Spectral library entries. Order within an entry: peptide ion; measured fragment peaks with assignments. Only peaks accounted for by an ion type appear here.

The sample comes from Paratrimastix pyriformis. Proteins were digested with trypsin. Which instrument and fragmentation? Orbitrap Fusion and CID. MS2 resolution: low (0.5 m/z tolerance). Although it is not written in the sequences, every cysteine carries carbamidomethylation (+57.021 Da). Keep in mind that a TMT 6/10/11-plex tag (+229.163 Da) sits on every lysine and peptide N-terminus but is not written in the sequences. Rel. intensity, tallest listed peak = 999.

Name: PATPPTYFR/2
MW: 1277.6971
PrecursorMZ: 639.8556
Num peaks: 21
305.29 79 y2-NH3
322.27 28 y2
370.32 115 a2
398.29 337 b2
468.22 66 y3-NH3
471.29 109 a3
481.37 84 b3-H2O
499.28 773 b3
500.09 42 b3 M+1
631.08 855 prec-H2O^2
683.38 45 y5
776.46 108 b6-H2O
780.51 999 y6
794.48 159 b6
881.46 260 y7
929.57 43 a7
939.57 51 b7-H2O
952.54 144 y8
957.59 270 b7
1076.67 61 a8
1104.69 201 b8
Match probability: 0.99